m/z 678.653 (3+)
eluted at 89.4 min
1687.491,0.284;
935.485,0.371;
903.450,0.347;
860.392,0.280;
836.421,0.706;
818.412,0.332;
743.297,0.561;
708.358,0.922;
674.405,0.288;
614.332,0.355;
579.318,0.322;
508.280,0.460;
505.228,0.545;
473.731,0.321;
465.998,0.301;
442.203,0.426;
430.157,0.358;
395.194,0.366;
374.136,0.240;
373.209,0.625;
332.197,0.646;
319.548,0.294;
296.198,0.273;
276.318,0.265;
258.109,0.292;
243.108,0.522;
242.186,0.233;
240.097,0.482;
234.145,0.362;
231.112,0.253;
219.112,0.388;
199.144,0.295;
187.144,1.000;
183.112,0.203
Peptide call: NQAQGEDVEQVQEAIM(ox)TK
Chance of being right: 99%
PTMs: oxidation on M16; Chemical formula: C82H136N24O34S; Theoretical neutral mass: 2032.9371 Da; Intensity explained: 38%; Bond coverage: 9 of 17; Organism: Chlorobaculum tepidum; Precursor neutral mass: 2032.937 Da; Residues the ladder does not order: N1-Q2, A3-Q4, G5-D7, V8-Q10, M16-K18
Fragment matches: b2 = 243.108, y3 = 395.194, int. QGED = 430.157, b4 = 442.203, y4 = 508.280, y5 = 579.318, y6 = 708.358, b7 = 743.297, y7-H2O = 818.412, y7 = 836.421, y8 = 935.485

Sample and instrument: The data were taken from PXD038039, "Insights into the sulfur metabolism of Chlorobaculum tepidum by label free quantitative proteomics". Source organism: Chlorobaculum tepidum TLS. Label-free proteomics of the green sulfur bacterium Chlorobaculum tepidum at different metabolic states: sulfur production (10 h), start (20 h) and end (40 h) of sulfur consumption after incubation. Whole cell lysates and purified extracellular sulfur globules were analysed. Sample details: material: whole cell lysate; time: 20 hours post incubation. Enzyme used for proteolysis: trypsin. Peptides were fragmented with HCD.